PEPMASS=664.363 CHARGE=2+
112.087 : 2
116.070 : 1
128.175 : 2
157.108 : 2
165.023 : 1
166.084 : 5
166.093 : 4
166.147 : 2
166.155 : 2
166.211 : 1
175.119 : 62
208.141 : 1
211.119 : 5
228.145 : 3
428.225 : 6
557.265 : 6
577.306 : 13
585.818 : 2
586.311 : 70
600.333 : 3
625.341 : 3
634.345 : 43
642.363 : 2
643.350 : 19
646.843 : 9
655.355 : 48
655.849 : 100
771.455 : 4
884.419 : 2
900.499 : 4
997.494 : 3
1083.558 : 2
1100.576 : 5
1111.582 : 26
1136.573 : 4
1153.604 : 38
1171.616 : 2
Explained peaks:
175.12,y1 +R
771.46,y7
900.50,y8 +E
1100.58,y10 +AE
228.15,b2 +AR
428.23,b4 +AE
557.27,b5 +E
884.42,b9
997.49,b10 +L
1153.60,b11 +R
577.31,b11++
157.11,y1-H2O
1083.56,y10-NH3
211.12,b2-NH3
1136.57,b11-NH3
655.36,p-H2O++
655.85,p-NH3++
112.09,immonium R-NH3
Candidate: ARAEEAAGQLRR
Confidence: secure, 99%
Calculated mass: 1326.7116 Da | Explained intensity: 61% | Bond coverage: 6 of 11 | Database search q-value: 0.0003 | Protein: Retinol dehydrogenase 14 (RDH14, Q9HBH5) | Position in protein: 78-89

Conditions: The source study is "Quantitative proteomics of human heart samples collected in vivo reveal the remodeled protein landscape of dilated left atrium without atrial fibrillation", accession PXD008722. Sample species: Homo sapiens. The sample: material: right atrium biopsy; clinical group: mitral valve regurgitation; fraction: 8. The proteins had been digested by trypsin. The instrument in this experiment was Q Exactive; ions were fragmented by HCD.